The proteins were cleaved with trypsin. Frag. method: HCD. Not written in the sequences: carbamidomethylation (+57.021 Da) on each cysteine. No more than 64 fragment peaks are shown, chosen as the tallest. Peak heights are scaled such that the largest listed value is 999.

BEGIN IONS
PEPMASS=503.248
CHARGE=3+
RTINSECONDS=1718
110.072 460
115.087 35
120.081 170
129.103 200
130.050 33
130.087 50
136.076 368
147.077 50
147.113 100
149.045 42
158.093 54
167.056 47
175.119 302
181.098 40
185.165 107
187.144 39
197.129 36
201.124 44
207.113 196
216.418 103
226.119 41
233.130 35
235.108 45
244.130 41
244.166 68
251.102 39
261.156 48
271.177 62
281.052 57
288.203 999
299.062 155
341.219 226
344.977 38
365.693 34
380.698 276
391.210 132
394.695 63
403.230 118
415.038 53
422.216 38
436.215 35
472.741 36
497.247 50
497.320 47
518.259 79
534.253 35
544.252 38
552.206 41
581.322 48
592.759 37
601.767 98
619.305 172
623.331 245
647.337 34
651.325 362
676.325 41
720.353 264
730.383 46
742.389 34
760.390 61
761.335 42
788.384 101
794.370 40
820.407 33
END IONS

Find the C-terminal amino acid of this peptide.
Arginine, symbol R.

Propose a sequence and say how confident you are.
SFRPYHTTDDLR
Probability correct: 0.99

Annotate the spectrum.
y1 175.119 | y2 288.203 | y3 403.230 | y4 518.259 | y5 619.305 | y6 720.353 | b2 235.108 | b3 391.210 | b5 651.325 | b6 788.384 | b6^2 394.695 | y1-17 158.093 | y2-17 271.177 | b7-18^2 436.215 | b9-18^2 544.252 | b10-18^2 601.767 | a2 207.113 | a5 623.331 | a6 760.390 | prec-18^3 497.247 | immonium H 110.072 | immonium F 120.081 | immonium Y 136.076

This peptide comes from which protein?
Genetic suppressor element 1 (GSE1, Q14687, Homo sapiens), residues 221 to 232.

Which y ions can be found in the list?
y1, y2, y3, y4, y5 and y6.

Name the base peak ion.
The ion at m/z 288.203 is y2, corresponding to the last 2 residues (LR), charge 1+.